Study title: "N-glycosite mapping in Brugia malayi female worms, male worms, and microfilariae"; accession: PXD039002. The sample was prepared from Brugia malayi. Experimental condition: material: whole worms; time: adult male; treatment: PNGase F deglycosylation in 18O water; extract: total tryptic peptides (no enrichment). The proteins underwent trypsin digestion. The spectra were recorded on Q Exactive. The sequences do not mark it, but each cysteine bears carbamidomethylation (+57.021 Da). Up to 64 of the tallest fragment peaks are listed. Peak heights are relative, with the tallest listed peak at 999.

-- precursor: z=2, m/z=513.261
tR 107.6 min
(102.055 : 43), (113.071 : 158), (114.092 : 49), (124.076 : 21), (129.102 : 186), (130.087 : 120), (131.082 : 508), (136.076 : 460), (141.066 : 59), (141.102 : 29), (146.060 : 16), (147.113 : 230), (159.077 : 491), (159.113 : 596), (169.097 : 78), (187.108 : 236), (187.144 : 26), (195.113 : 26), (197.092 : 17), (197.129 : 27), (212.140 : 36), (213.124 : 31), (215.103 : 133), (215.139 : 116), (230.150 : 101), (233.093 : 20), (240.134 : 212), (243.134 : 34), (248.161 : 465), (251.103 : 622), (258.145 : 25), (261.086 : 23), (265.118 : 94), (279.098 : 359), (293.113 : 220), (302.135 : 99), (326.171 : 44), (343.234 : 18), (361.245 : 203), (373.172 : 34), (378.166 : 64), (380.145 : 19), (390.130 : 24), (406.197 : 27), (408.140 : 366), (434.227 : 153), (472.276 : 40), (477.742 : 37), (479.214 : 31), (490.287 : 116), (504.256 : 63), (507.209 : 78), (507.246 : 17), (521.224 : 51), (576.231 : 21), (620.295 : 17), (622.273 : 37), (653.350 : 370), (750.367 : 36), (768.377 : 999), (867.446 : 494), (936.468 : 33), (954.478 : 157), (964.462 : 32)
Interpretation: ASVDYEITK
Match probability: 99%
PTMs: none
Calculated monoisotopic mass: 1024.5077 Da
Matched intensity: 93%
Bonds covered: 8 of 8
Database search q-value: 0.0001
Protein: L-lactate dehydrogenase (Bma-ldh-1, A0A0I9N7Y1)
Location: 97-105
Observed mass: 1024.507 Da
Ion assignments: {"147.113": "y_1 +K", "248.161": "y_2 +T", "361.245": "y_3 +I", "490.287": "y_4 +E", "653.350": "y_5 +Y", "768.377": "y_6 +D", "867.446": "y_7 +V", "434.227": "y_7++", "954.478": "y_8 +S", "477.742": "y_8++", "159.077": "b_2 +AS", "258.145": "b_3 +V", "373.172": "b_4 +D", "129.102": "y_1-H2O", "130.087": "y_1-NH3", "343.234": "y_3-H2O", "472.276": "y_4-H2O", "750.367": "y_6-H2O", "936.468": "y_8-H2O", "141.066": "b_2-H2O", "240.134": "b_3-H2O", "131.082": "a_2", "230.150": "a_3", "504.256": "precursor-H2O++", "159.113": "internal SV-CO", "169.097": "internal SV-H2O", "187.108": "internal SV", "187.144": "internal IT-CO", "197.129": "internal IT-H2O", "215.103": "internal VD", "215.139": "internal IT", "243.134": "internal EI", "251.103": "internal DY-CO", "265.118": "internal YE-CO", "279.098": "internal DY", "293.113": "internal YE", "302.135": "internal SVD", "378.166": "internal VDY", "390.130": "internal DYE-H2O", "406.197": "internal YEI", "408.140": "internal DYE", "507.209": "internal VDYE", "507.246": "internal YEIT", "521.224": "internal DYEI", "102.055": "imm. E", "136.076": "imm. Y"}